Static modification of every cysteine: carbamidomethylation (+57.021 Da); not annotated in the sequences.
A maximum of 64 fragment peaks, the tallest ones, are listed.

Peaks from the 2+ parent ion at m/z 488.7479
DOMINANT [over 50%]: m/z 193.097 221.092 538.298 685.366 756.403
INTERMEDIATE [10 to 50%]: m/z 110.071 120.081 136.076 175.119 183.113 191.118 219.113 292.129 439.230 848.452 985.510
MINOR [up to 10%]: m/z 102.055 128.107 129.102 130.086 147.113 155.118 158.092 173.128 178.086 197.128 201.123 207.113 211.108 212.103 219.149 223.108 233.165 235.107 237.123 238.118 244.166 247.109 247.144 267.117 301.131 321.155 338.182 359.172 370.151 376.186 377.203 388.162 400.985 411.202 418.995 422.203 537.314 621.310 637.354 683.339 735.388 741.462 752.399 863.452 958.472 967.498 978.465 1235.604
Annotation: 120.08 [Imm-F] | 136.08 [Imm-Y] | 158.09 [y1-NH3] | 173.13 [internal VT-CO] | 175.12 [y1] | 183.11 [internal VT-H2O] | 191.12 [internal AF-CO] | 193.10 [a2] | 201.12 [internal VT] | 207.11 [internal YA-CO] | 219.11 [internal AF] | 219.15 [internal FV-CO] | 221.09 [b2] | 235.11 [internal YA] | 247.14 [internal FV] | 292.13 [b3] | 321.16 [y2-NH3] | 338.18 [y2] | 422.20 [y3-NH3] | 439.23 [y3] | 538.30 [y4] | 685.37 [y5] | 756.40 [y6]
First choice: GYAFVTYR, probability 99%
Theoretical neutral mass: 975.4814 Da
Error: -0.2 ppm
Share of listed intensity explained: 76%
Bonds covered: 6 of 7
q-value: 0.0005

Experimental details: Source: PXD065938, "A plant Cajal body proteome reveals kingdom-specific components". Taxonomy: Nicotiana benthamiana. Recorded for this sample: material: leaf nuclear fractions and isolated Cajal bodies; extract: fluorescence-activated sorted nuclei and particles, crosslink reversed; method: label-free, Orbitrap Exploris 480, top20 HCD; pooled peak list. Cleaved with trypsin. Fragment m/z values are singly charged equivalents where a charge could be assigned, and as recorded otherwise.